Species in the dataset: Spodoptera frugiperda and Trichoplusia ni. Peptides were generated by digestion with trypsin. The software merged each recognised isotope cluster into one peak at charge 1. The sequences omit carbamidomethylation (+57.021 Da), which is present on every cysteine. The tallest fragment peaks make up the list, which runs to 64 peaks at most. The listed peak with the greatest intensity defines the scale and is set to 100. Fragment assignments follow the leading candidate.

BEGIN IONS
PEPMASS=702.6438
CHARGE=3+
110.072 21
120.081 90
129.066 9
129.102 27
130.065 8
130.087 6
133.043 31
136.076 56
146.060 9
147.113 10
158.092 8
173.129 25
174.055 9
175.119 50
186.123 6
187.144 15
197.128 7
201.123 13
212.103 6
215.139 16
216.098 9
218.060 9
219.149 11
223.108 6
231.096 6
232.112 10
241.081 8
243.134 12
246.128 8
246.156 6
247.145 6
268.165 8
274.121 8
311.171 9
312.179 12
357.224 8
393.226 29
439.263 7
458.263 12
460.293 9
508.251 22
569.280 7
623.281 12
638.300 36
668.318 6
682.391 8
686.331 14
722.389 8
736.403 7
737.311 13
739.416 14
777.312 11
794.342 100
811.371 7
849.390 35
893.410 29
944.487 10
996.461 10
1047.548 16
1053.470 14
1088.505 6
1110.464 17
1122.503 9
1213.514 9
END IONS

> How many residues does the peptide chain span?
A total of 18 residues.

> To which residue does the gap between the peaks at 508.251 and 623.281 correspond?
Here the gap is 115.030, a match for aspartate (D) with its residue mass of 115.027.

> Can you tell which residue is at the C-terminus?
The residue is arginine (R).

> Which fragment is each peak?
  175.119 y1
  246.156 y2
  393.226 y3
  508.251 y4
  623.281 y5
  794.342 y7
  893.410 y8
  1110.464 y10
  439.263 b4
  686.331 b6
  849.390 b7
  996.461 b8
  1213.514 b10
  158.092 y1-17
  777.312 y7-17
  668.318 b6-18
  1053.470 parent^2+
  212.103 int(PN)
  218.060 int(GC)
  311.171 int(PNV)
  120.081 Imm-F
  133.043 Imm-C(cam)
  136.076 Imm-Y

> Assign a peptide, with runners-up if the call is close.
1. KPNVCSYFGCVGNDDFAR 0.99

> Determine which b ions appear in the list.
b4, b6, b7, b8 and b10.

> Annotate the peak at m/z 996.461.
The peak at m/z 996.461 comes from b8, that is, the first 8 residues (KPNVCSYF), charge 1+.

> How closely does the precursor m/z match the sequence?
The m/z calculates to 702.6438, so the error is 0.0 ppm.

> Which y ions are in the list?
y1, y2, y3, y4, y5, y7, y8 and y10.